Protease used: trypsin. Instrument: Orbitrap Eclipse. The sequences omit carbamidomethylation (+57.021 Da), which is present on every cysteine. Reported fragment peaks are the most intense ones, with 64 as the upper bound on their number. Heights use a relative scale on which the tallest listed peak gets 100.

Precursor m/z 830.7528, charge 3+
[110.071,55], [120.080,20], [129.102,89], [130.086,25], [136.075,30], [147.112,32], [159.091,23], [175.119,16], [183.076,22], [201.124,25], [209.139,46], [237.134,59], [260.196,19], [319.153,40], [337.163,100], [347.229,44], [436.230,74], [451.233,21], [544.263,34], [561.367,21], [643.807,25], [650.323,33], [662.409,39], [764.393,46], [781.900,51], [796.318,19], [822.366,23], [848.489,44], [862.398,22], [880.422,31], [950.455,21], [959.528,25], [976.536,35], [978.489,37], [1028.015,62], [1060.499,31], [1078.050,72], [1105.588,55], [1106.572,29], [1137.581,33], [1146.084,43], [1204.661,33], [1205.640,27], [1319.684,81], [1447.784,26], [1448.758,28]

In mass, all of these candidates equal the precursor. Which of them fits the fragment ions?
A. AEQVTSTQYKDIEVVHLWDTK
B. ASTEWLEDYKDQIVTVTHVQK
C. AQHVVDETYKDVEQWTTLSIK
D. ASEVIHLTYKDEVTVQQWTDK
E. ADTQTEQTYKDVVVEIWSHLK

Final answer: C, AQHVVDETYKDVEQWTTLSIK. Matched b and y ions: 1 for A, 1 for B, 19 for C, 1 for D and 2 for E.

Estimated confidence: 99%
Fragment ions: 147.112 (y1); 260.196 (y2); 347.229 (y3); 561.367 (y5); 662.409 (y6); 848.489 (y7); 976.536 (y8); 1105.588 (y9); 1204.661 (y10); 1319.684 (y11); 1447.784 (y12); 978.489 (y16²⁺); 1028.015 (y17²⁺); 1146.084 (y19²⁺); 764.393 (y19³⁺); 337.163 (b3); 436.230 (b4); 650.323 (b6); 880.422 (b8); 643.807 (b11²⁺); 129.102 (y1-H2O); 130.086 (y1-NH3); 959.528 (y8-NH3); 1137.581 (y19-NH3²⁺); 183.076 (b2-NH3); 319.153 (b3-H2O); 862.398 (b8-H2O); 201.124 (int LS); 209.139 (int HV-CO); 237.134 (int HV); 451.233 (int HVVD); 110.071 (H immonium); 136.075 (Y immonium); 159.091 (W immonium)